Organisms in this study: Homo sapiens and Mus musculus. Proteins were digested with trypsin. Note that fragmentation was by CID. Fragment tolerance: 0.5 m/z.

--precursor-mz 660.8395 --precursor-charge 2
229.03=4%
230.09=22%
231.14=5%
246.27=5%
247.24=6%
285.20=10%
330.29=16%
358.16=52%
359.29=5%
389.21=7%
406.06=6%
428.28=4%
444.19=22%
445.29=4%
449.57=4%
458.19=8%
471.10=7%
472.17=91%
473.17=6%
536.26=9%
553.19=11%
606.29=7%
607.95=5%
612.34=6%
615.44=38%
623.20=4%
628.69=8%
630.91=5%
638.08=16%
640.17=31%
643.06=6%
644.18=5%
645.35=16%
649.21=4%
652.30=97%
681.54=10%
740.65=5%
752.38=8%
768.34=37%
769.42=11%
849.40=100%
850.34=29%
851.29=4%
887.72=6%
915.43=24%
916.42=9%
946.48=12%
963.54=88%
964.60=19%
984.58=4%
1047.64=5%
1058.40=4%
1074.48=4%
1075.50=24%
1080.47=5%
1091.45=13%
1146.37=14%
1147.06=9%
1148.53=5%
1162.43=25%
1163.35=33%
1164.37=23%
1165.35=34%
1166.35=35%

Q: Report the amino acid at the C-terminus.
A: Arginine (R)

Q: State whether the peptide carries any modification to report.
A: Yes. To be listed: a TMT 6/10/11-plex tag on the N-terminus and carbamidomethylation on C7.

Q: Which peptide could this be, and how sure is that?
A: [+229.1629]-QNPAQFC[+57.0215]AR
ID confidence: 0.99

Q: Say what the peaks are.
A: 849.40 -> y7 | 472.17 -> b2 | 963.54 -> y8 | 358.16 -> b1 | 768.34 -> b5 | 640.17 -> b4 | 850.34 -> y7 iso1 | 1075.50 -> b7 | 915.43 -> b6 | 444.19 -> a2 | 964.60 -> y8 iso1 | 330.29 -> a1 | 1146.37 -> b8 | 769.42 -> b5 iso1 | 553.19 -> y4 | 536.26 -> y4-NH3 | 916.42 -> b6 iso1 | 752.38 -> y6 | 406.06 -> y3 | 473.17 -> b2 iso1 | 612.34 -> a4 | 359.29 -> b1 iso1 | 623.20 -> b4-NH3 | 229.03 -> y2-NH3 | 1058.40 -> b7-NH3

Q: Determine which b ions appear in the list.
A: b1, b2, b4, b5, b6, b7 and b8.